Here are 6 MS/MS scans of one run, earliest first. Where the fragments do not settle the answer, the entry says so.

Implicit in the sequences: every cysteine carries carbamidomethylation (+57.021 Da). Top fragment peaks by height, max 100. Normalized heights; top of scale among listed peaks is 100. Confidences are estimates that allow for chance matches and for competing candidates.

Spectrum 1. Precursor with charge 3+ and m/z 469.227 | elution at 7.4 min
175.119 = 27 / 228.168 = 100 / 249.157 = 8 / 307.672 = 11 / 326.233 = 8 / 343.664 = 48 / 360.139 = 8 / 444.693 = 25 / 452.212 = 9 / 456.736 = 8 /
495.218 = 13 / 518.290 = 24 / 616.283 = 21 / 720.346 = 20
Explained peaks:
y1 +R 175.119
y4 +TLE 518.290
y6 +SD 720.346
b5^2 343.664
b7^2 +SD 444.693
b8^2 +T 495.218
b10^2 +LE 616.283
Call: RREEDSDTLER (90%)
Share of listed intensity explained: 54%

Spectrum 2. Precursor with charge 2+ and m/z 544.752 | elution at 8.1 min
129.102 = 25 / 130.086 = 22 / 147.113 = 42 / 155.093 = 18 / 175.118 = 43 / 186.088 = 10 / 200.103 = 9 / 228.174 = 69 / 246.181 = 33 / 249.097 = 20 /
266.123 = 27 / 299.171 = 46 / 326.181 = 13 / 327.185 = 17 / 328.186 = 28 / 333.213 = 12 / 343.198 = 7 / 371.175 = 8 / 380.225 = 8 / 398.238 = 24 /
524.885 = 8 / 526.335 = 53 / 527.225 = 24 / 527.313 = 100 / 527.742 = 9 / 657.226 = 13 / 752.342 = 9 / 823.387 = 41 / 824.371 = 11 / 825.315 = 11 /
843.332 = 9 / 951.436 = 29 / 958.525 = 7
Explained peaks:
y1 +K 147.113
y2 +V 246.181
y3 +S 333.213
y6 +CCV 752.342
y7 +A 823.387
y8 +Q 951.436
b2 +HQ 266.123
b4^2 +AC 249.097
b5 +C 657.226
b7 +VS 843.332
y1-H2O 129.102
y1-NH3 130.086
b7-H2O 825.315
Call: HQACCVSVK (99%)
Share of listed intensity explained: 36%

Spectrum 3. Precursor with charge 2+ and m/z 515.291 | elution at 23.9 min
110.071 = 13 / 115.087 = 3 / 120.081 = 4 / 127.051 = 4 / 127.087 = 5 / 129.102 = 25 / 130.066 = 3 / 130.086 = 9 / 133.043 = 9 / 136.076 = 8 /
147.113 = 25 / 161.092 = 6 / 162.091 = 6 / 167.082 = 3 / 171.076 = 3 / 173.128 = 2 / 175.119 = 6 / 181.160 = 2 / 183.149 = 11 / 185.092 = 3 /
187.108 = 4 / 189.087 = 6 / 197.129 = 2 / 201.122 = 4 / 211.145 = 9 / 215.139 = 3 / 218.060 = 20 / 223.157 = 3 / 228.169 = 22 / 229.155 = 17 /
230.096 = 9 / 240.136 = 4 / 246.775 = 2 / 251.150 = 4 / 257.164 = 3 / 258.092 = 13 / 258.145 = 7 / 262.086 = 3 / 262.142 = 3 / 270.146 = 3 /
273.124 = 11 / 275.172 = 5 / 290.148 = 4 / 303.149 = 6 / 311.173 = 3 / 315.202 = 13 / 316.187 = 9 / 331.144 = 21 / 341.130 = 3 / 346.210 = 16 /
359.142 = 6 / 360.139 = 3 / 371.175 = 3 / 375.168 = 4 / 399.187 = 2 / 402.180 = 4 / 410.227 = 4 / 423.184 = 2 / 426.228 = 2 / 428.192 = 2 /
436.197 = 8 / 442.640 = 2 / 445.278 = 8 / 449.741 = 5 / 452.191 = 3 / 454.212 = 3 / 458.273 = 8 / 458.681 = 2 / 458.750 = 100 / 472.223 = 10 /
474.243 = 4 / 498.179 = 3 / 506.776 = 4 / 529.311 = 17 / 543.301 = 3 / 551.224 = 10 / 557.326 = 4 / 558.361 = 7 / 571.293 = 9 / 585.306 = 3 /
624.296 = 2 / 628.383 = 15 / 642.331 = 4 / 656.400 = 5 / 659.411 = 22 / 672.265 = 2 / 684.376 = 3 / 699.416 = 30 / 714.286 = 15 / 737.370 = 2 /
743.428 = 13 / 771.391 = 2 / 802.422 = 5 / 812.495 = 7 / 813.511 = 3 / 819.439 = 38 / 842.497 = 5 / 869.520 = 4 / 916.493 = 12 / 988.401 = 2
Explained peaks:
y1 +K 147.113
y2 +Q 275.172
y3 +A 346.210
y4 +V 445.278
y5 +L 558.361
y6 +T 659.411
y7 +C 819.439
y7^2 410.227
y8 +P 916.493
y8^2 458.750
b2 +LP 211.145
b3 +C 371.175
b4 +T 472.223
b5 +L 585.306
b6 +V 684.376
y1-H2O 129.102
y1-NH3 130.086
y2-NH3 258.145
y7-NH3 802.422
y8-H2O^2 449.741
b4-H2O 454.212
a2 183.149
prec-NH3^2 506.776
internal PCT-H2O 341.130
internal PCT 359.142
internal CTL 375.168
internal PCTLV 571.293
internal PCTLVA 642.331
immonium C(cam) 133.043
Call: LPCTLVAQK (99%)
Share of listed intensity explained: 45%
Likely co-fragmented peptide: CGIAVAPVSR [z=2] - y1 175.119, b2 218.060, b3 331.144, b4 402.180, y4 458.273, y5 529.311, y6 628.383, y7 699.416, y8 812.495, y9 869.520

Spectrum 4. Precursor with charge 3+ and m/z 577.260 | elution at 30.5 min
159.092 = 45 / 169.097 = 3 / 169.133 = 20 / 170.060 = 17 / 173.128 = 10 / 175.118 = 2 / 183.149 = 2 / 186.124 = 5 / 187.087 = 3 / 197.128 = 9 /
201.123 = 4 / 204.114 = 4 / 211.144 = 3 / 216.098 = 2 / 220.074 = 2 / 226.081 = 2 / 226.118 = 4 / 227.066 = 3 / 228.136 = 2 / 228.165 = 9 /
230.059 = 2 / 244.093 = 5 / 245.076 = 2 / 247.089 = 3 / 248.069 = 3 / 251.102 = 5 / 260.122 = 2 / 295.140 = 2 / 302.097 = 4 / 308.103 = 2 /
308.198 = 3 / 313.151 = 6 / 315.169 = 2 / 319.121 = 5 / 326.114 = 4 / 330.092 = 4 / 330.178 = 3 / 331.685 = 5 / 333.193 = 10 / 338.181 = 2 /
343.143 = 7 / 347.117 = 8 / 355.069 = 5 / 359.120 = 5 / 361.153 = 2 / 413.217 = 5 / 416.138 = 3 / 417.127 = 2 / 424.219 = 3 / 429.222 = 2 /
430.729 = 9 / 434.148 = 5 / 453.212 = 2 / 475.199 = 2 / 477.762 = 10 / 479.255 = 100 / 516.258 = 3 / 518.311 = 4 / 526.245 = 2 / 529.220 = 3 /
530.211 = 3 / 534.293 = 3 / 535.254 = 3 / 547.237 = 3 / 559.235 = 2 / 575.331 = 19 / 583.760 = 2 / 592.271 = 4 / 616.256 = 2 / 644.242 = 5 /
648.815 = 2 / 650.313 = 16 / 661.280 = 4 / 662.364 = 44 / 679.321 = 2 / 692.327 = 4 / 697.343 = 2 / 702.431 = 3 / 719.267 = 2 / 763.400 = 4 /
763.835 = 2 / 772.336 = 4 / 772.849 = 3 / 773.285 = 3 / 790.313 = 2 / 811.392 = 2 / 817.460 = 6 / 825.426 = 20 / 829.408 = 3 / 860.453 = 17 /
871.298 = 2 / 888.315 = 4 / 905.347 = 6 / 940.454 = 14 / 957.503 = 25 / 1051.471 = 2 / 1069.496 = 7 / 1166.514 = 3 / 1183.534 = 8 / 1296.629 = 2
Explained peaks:
y2 +WK 333.193
y6 825.426
y6^2 413.217
y7 +D 940.454
y8 +E 1069.496
y8^2 535.254
b6 661.280
b7 +E 790.313
b8 +D 905.347
y8-H2O 1051.471
y8-H2O^2 526.245
immonium W 159.092
Call: DSEEISEDTLMFWK (75%)
Likely co-fragmented peptide: SLHDAIMIVR [z=2] - y1 175.118, b2 201.123, b3 338.181, y4 518.311, y6 702.431, y7 817.460

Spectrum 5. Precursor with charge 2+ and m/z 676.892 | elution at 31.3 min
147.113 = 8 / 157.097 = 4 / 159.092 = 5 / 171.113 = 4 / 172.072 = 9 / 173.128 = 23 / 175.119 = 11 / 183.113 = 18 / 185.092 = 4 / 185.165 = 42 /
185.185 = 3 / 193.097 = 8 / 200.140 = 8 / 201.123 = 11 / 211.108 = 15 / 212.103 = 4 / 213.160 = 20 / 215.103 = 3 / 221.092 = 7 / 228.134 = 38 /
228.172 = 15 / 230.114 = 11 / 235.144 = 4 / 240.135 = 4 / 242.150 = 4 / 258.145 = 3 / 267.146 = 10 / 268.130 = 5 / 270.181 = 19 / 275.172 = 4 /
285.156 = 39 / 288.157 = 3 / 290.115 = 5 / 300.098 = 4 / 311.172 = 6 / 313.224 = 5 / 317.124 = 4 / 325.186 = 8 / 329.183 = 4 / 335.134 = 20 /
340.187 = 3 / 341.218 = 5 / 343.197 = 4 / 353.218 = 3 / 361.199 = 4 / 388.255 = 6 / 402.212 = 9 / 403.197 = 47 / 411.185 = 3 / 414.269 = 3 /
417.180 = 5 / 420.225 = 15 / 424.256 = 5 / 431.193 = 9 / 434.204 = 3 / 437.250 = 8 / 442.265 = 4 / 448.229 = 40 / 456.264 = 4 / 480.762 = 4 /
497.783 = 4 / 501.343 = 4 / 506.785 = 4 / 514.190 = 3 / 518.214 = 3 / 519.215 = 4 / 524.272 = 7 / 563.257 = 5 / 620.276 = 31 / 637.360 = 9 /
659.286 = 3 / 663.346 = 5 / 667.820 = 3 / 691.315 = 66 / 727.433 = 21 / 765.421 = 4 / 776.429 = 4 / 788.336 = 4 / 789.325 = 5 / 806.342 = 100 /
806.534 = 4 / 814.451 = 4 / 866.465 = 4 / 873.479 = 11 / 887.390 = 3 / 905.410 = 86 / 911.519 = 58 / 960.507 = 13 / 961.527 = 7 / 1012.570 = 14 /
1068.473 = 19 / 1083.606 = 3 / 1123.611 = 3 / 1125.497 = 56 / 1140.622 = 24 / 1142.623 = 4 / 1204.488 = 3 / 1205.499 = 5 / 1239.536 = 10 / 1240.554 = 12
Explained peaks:
y1 +K 147.113
y2 +Q 275.172
y3 +I 388.255
y4 +L 501.343
y6 +PE 727.433
y8 +PS 911.519
y8^2 456.264
y9 +T 1012.570
y9^2 506.785
y10 +A 1083.606
y11 +G 1140.622
b2 +VL 213.160
b3 +G 270.181
b4 +A 341.218
b5 +T 442.265
y2-NH3 258.145
y9-H2O^2 497.783
y11-NH3 1123.611
b5-H2O 424.256
a2 185.165
a4 313.224
a5 414.269
internal GAT-H2O 212.103
internal GAT 230.114
internal LGA 242.150
internal PEL 340.187
internal LGAT 343.197
internal PSPE 411.185
internal PSPEL 524.272
internal PSPELI 637.360
Call: VLGATPSPELIQK (99%)
Share of listed intensity explained: 25%

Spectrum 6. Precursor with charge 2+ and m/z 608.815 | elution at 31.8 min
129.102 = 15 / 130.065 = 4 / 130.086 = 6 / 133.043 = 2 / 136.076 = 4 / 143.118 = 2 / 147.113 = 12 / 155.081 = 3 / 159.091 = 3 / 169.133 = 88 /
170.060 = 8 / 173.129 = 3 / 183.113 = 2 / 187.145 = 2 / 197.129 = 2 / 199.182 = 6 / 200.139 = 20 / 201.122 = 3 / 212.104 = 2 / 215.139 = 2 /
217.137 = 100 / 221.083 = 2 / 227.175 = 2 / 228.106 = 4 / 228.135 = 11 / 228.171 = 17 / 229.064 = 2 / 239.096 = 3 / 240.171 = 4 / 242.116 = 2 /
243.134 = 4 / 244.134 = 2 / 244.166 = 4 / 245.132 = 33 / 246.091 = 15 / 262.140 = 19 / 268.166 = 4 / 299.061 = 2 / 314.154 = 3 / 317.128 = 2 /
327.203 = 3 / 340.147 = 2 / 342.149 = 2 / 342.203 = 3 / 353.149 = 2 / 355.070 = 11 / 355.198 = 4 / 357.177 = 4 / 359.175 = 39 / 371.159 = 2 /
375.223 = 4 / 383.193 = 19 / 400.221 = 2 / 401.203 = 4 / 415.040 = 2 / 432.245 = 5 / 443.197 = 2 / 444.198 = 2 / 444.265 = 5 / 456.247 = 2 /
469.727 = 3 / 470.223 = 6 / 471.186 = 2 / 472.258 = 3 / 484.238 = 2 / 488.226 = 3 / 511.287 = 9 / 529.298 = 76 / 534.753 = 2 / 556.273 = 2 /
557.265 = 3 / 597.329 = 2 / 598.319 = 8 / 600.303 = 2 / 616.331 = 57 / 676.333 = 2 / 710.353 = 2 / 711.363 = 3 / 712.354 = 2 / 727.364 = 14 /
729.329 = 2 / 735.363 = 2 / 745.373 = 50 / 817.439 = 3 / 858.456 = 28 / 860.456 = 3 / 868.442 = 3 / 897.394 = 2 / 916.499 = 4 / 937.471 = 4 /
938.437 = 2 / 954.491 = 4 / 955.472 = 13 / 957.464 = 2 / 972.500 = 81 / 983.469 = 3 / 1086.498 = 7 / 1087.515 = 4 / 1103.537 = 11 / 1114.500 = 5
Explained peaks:
y1 +K 147.113
y2 +D 262.140
y3 +I 375.223
y4 +G 432.245
y5 +P 529.298
y6 +S 616.331
y7 +E 745.373
y8 +L 858.456
y9 +N 972.500
y10 +M 1103.537
b2 +LM 245.132
b3 +N 359.175
b4 +L 472.258
y1-H2O 129.102
y1-NH3 130.086
y5-H2O 511.287
y6-H2O 598.319
y7-H2O 727.364
y9-H2O 954.491
y9-NH3 955.472
b3-NH3 342.149
a2 217.137
a4 444.265
prec-NH3^2 600.303
internal PG 155.081
internal NL-CO 200.139
internal LE-CO 215.139
internal NL 228.135
internal SPG 242.116
internal LE 243.134
internal MN 246.091
internal PGI 268.166
internal SPGI 355.198
internal NLE 357.177
internal ESPG 371.159
internal PGID 383.193
Call: LMNLESPGIDK (99%)
Share of listed intensity explained: 70%

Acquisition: Taxonomy: Equus caballus. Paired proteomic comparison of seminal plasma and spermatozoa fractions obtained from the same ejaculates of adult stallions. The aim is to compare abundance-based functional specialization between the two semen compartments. Ejaculates separated into seminal plasma and sperm pellet; proteins digested and analysed by Vanquish nanoLC with Orbitrap Exploris 240 in DDA mode; Sequest HT search against horse UniProt proteome, 1% FDR. Conditions of this sample: material: spermatozoa (semen pellet). Digestion was done with trypsin. Method used for fragmentation: HCD.